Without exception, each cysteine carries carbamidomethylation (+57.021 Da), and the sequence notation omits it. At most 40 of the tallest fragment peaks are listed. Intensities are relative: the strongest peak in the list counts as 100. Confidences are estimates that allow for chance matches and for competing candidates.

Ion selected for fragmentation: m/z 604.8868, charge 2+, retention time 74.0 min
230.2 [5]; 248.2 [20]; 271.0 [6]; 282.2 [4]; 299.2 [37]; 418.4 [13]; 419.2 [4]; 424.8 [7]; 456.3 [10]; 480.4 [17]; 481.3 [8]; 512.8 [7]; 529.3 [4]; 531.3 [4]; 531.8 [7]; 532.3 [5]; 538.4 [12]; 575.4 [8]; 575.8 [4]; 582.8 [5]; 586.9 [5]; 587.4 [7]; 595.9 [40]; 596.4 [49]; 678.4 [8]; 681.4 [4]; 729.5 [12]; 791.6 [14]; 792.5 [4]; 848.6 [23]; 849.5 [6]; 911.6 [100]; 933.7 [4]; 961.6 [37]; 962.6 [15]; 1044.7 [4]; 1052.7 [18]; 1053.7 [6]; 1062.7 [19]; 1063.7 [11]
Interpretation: RPLLPTIGLTK (confidence 99%)
Modifications: none | Mass error: -5.1 ppm | Share of listed intensity explained: 51% | Bonds covered: 7 of 10 | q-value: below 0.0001 | Protein: Phosphofructokinase domain-containing protein (AB1Y20_004730, A0AB34IYD4) | Observed mass: 1207.759 Da | Residues the ladder does not order: P2-L4, P5-T6
Assigned peaks: 230.2 [y2-H2O], 248.2 [y2], 418.4 [y4], 419.2 [y4 13C], 424.8 [b8^2], 480.4 [b4], 531.3 [y5], 595.9 [precursor-H2O^2], 678.4 [b6], 729.5 [y7], 791.6 [b7], 792.5 [b7 13C], 848.6 [b8], 849.5 [b8 13C], 933.7 [a9], 961.6 [b9], 962.6 [b9 13C], 1044.7 [b10-H2O], 1052.7 [y10], 1053.7 [y10 13C], 1062.7 [b10], 1063.7 [b10 13C]

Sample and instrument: Sample: Prymnesium parvum. Experimental condition: strain: 12B1; material: lyophilized cell pellet; extract: tryptic peptides (urea/SDS lysate). Protein cleavage by trypsin. The instrument was Orbitrap Fusion, and the fragmentation method was CID. Expect fragment mass errors of up to 0.5 m/z.